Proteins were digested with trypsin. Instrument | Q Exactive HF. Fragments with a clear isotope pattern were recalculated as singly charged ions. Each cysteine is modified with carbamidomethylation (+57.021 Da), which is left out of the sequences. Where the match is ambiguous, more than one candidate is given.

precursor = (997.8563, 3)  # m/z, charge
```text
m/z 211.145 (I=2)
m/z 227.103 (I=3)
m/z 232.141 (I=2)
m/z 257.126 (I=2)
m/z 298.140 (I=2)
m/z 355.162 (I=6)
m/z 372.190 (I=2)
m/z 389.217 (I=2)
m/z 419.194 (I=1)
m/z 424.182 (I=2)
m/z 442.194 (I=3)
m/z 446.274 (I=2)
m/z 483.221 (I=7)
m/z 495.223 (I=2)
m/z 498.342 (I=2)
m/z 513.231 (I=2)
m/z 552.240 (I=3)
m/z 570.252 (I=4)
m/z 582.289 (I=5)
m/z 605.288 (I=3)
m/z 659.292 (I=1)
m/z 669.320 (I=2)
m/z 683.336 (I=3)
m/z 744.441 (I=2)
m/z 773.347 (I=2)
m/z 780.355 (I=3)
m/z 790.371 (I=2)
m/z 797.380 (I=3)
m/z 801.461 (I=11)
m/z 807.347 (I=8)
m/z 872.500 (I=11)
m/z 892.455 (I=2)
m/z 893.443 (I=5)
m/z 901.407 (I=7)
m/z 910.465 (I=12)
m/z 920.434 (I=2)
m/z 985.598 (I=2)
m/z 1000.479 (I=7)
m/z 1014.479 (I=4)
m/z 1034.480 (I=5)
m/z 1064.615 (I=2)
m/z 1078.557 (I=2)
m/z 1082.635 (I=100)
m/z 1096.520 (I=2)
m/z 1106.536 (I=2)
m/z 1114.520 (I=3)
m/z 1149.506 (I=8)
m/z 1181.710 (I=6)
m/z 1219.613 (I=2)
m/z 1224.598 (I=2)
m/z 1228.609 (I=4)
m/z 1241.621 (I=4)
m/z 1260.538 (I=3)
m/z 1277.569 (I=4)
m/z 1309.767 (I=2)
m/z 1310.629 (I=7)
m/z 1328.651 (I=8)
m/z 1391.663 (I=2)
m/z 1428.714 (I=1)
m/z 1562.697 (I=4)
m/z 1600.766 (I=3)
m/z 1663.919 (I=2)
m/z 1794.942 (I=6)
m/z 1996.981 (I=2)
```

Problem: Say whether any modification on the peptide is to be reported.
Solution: The answer is no.

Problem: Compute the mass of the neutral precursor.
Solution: 2990.547 Da [(m/z − 1.00728) × 3].

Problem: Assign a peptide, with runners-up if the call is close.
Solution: SGPEAAGLNLPAYSPEQQVPLAGGQITIGR - confident, 99%

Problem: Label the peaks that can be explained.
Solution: 211.145 is internal LP; 227.103 is internal PE; 232.141 is y_2; 257.126 is internal QQ; 298.140 is internal PEA; 355.162 is internal PEQ; 419.194 is internal PAYS; 424.182 is b_5-H2O; 442.194 is b_5; 446.274 is y_4; 483.221 is internal PEQQ; 495.223 is b_6-H2O; 513.231 is b_6; 552.240 is b_7-H2O; 570.252 is b_7; 582.289 is internal PEQQV; 683.336 is b_8; 744.441 is y_7; 780.355 is b_9-NH3; 797.380 is b_9; 801.461 is y_8; 872.500 is y_9; 892.455 is b_10-H2O; 893.443 is b_10-NH3; 910.465 is b_10; 1064.615 is y_11-H2O; 1078.557 is b_12; 1082.635 is y_11; 1181.710 is y_12; 1224.598 is b_13-NH3; 1241.621 is b_13; 1309.767 is y_13; 1310.629 is b_14-H2O; 1328.651 is b_14; 1663.919 is y_16

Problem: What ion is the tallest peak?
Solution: The ion y_11 gives the peak at m/z 1082.635; it corresponds to the last 11 residues (PLAGGQITIGR), charge 1+.